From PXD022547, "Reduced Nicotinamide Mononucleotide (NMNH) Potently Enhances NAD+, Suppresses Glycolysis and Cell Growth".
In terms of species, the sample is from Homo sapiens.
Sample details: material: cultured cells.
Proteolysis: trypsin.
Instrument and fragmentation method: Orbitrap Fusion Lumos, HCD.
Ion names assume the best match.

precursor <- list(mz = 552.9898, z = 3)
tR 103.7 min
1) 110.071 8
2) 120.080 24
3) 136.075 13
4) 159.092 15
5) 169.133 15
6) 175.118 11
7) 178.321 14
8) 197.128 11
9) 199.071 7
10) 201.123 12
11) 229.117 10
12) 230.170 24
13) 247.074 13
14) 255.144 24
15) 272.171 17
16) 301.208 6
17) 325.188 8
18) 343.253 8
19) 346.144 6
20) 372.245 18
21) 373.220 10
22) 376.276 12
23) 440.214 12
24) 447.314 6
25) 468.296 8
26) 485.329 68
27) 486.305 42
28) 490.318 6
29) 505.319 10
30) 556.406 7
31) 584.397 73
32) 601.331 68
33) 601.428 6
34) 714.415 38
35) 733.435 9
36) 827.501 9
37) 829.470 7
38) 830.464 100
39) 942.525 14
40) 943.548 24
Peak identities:
| m/z | ion |
|---|---|
| 175.118 | y1 |
| 272.171 | y2 |
| 373.220 | y3 |
| 486.305 | y4 |
| 601.331 | y5 |
| 714.415 | y6 |
| 827.501 | y7 |
| 942.525 | y8 |
| 301.208 | b1 |
| 372.245 | b2 |
| 485.329 | b3 |
| 584.397 | b4 |
| 830.464 | b6 |
| 943.548 | b7 |
| 255.144 | y2-NH3 |
| 468.296 | y4-H2O |
| 556.406 | a4 |
| 201.123 | int(DL-CO) |
| 229.117 | int(DL) |
| 247.074 | int(MD) |
| 346.144 | int(VMD) |
| 230.170 | tag ion |
Best candidate: [TMT6plex]-AALVMDLIDLTPR (prob. 0.99)
Monoisotopic mass: 1655.9483 Da | Precursor error: -0.5 ppm | Bond coverage: 12 of 12 | From protein: Histone-lysine N-methyltransferase, H3 lysine-36 specific (NSD1, Q96L73) | Residues: 2452-2464 | Protein's organism: Homo sapiens | Neutral mass: 1655.948 Da